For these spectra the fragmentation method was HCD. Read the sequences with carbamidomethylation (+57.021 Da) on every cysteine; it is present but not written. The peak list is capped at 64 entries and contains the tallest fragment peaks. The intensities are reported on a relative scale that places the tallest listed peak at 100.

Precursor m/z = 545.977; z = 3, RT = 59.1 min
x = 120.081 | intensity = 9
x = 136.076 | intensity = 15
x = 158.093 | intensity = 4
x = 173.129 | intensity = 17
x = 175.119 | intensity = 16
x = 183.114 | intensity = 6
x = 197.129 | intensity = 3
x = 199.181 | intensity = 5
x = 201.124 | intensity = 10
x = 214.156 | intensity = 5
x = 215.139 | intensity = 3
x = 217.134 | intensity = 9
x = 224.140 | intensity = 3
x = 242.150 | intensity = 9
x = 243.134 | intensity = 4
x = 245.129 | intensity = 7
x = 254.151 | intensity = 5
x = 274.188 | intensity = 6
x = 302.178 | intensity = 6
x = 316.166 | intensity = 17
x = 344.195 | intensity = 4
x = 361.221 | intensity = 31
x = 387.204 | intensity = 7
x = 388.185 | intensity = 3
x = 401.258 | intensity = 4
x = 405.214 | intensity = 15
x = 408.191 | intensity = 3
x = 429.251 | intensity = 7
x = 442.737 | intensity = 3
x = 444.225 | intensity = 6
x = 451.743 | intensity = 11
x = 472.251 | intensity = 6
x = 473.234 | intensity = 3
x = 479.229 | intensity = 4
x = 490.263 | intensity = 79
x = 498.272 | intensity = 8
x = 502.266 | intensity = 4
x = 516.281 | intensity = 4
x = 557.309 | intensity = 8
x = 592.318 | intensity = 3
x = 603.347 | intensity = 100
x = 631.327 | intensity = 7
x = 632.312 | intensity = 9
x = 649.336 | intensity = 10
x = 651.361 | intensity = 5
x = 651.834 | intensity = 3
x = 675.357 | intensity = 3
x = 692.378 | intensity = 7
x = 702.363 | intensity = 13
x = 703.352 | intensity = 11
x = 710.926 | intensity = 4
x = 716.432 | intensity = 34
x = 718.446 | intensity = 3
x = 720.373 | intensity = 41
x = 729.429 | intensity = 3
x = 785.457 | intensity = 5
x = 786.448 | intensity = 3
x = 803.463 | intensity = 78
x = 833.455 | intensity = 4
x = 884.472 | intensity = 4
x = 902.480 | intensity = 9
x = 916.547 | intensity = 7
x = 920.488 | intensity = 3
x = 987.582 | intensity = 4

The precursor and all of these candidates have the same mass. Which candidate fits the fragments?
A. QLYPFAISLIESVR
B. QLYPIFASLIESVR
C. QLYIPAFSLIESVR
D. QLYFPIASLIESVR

A; QLYPFAISLIESVR. Matched b and y ions by option: 17 for A, 13 for B, 12 for C and 14 for D.

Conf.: 99%
Annotated peaks: {"175.119": "y1", "274.188": "y2", "361.221": "y3", "490.263": "y4", "603.347": "y5", "302.178": "y5^2+", "716.432": "y6", "803.463": "y7", "916.547": "y8", "987.582": "y9", "242.150": "b2", "405.214": "b3", "502.266": "b4", "649.336": "b5", "720.373": "b6", "833.455": "b7", "920.488": "b8", "158.093": "y1-NH3", "344.195": "y3-NH3", "472.251": "y4-H2O", "473.234": "y4-NH3", "785.457": "y7-H2O", "224.140": "b2-H2O", "387.204": "b3-H2O", "388.185": "b3-NH3", "631.327": "b5-H2O", "632.312": "b5-NH3", "702.363": "b6-H2O", "703.352": "b6-NH3", "902.480": "b8-H2O", "214.156": "a2", "692.378": "a6", "173.129": "IS-CO internal", "183.114": "IS-H2O internal", "201.124": "IS internal", "215.139": "IE-CO internal", "217.134": "PF-CO internal", "243.134": "IE internal", "245.129": "PF internal", "316.166": "PFA internal", "408.191": "YPF internal", "429.251": "PFAI internal", "479.229": "YPFA internal", "516.281": "PFAIS internal", "120.081": "imm(F)", "136.076": "imm(Y)"}